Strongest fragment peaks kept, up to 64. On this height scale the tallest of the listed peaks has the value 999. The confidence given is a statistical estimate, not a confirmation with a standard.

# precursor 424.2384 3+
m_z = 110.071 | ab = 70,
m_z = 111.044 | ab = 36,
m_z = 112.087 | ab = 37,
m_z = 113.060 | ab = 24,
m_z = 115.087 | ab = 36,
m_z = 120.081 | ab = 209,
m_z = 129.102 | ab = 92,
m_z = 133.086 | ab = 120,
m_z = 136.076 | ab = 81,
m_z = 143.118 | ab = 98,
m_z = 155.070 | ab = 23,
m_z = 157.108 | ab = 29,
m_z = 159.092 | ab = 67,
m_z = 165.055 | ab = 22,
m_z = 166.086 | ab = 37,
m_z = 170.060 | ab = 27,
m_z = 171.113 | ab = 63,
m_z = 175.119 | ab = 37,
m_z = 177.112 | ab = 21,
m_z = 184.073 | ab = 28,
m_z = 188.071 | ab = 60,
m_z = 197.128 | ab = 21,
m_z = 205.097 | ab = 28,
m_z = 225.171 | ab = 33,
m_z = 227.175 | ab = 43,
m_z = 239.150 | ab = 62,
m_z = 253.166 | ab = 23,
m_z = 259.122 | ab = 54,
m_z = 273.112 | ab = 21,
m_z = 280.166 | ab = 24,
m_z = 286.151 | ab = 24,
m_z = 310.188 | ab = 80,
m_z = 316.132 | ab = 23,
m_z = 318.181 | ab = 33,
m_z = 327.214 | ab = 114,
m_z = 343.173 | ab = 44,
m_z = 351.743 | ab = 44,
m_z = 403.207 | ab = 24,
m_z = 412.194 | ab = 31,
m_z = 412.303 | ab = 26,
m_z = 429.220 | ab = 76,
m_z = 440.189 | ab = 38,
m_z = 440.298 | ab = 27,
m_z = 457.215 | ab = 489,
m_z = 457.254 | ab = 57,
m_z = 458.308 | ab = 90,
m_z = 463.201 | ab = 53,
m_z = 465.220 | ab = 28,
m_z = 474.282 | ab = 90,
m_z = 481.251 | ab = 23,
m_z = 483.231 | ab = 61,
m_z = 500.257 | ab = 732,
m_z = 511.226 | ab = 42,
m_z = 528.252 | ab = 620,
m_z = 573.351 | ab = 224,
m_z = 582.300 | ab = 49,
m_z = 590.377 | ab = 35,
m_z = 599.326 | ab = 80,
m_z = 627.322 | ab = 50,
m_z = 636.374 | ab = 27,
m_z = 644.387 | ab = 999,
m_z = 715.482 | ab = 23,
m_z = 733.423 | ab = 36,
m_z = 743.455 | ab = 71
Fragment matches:
- 205.097: y1+ +W
- 318.181: y2+ +L
- 474.282: y3+ +R
- 573.351: y4+ +V
- 644.387: y5+ +A
- 743.455: y6+ +V
- 286.151: b2+ +RE
- 343.173: b3+ +G
- 457.215: b4+ +N
- 528.252: b5+ +A
- 627.322: b6+ +V
- 457.254: y3-NH3+
- 440.189: b4-NH3+
- 511.226: b5-NH3+
- 429.220: a4+
- 500.257: a5+
- 599.326: a6+
- 143.118: int AV-CO
- 171.113: int AV
- 327.214: int AVR
- 440.298: int AVRL
- 112.087: imm(R-NH3)
- 159.092: imm(W)
Putative peptide: REGNAVAVRLW (confidence 99%)
Modifications: none
Chemical formula: C56H91N19O15
Bonds covered: 9 of 10
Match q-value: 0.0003
Stretches of unproven order: R1-E2

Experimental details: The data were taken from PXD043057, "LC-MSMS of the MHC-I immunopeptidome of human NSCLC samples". In terms of species, the sample is from Homo sapiens. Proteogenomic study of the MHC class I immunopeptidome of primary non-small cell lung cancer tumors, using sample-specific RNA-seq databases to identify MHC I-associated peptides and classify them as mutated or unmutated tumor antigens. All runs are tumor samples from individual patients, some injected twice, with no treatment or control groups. Experimental condition: material: lung tumor tissue; clinical group: non-small cell lung carcinoma; extract: MHC class I immunoprecipitation (W6/32), eluted peptides. No protease was added before measurement. Instrument = orbitrap.